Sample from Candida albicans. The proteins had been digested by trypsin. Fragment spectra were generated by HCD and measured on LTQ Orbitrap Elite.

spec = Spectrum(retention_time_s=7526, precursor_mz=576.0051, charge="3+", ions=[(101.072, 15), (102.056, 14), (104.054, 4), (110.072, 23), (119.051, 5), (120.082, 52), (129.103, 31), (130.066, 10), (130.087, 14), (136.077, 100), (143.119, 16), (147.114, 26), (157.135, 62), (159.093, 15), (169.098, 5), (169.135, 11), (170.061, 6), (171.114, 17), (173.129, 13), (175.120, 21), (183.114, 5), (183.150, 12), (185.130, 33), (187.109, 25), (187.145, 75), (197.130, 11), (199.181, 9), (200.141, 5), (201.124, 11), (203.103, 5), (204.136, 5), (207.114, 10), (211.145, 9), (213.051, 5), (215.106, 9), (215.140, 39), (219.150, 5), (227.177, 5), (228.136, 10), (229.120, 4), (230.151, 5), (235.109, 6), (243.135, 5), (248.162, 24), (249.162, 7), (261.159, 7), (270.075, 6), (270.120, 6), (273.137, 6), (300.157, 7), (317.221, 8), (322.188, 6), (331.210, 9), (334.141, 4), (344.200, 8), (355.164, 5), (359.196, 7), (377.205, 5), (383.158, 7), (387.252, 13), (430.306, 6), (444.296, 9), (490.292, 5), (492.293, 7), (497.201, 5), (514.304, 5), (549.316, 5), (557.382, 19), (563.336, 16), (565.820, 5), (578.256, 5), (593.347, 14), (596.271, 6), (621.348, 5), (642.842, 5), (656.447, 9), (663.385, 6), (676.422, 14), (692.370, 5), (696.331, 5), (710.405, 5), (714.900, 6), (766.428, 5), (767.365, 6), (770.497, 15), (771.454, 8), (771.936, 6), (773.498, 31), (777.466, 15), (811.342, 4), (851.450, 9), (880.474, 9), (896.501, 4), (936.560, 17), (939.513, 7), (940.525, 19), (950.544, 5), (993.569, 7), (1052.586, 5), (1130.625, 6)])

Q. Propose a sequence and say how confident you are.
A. ALLGLQHLNYLLETK
Match probability: 0.99

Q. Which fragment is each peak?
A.
147.114 y1+
248.162 y2+
377.205 y3+
490.292 y4+
880.474 y7+
993.569 y8+
1130.625 y9+
565.820 y9++
714.900 y12++
185.130 b2+
129.103 y1-H2O+
130.087 y1-NH3+
230.151 y2-H2O+
359.196 y3-H2O+
157.135 a2+
492.293 int LQHL
101.072 immonium Q
102.056 immonium E
110.072 immonium H
136.077 immonium Y
Probable co-eluting peptide: TLYPVFLGLK, 2+, precursor 575.85. Ions: b2+ 215.140, y3+ 317.221, y4+ 430.306, y7+ 773.498, y8+ 936.560